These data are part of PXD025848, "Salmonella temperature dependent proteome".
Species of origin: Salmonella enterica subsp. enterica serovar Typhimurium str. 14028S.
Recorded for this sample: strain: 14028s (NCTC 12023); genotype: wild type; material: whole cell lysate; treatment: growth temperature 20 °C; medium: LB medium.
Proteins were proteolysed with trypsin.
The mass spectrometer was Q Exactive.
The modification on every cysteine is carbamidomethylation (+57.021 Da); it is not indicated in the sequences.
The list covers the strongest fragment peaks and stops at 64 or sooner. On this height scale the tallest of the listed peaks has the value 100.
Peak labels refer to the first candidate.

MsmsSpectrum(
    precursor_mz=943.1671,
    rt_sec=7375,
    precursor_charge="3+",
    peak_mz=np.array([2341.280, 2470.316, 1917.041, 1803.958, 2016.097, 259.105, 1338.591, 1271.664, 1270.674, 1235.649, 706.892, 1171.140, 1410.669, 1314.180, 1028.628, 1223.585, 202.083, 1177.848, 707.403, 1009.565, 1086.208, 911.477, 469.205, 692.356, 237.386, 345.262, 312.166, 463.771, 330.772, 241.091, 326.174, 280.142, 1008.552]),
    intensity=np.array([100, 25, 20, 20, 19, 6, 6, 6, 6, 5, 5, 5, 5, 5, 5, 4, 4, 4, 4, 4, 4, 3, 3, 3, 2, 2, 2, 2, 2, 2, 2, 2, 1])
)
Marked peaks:
- y9, 1028.628
- y13++, 706.892
- y16 +YLD, 1803.958
- y17 +L, 1917.041
- y18 +V, 2016.097
- y18++, 1008.552
- y21 +PEV, 2341.280
- y21++, 1171.140
- y22 +E, 2470.316
- y22++, 1235.649
- b2 +SN, 202.083
- b3 +G, 259.105
- b3-H2O, 241.091
- b5-H2O, 469.205
Best hit: SNGVEPEVVLYLDTPADAATVRELLR, 0.90
Modified residues: none
Neutral mass: 2826.479 Da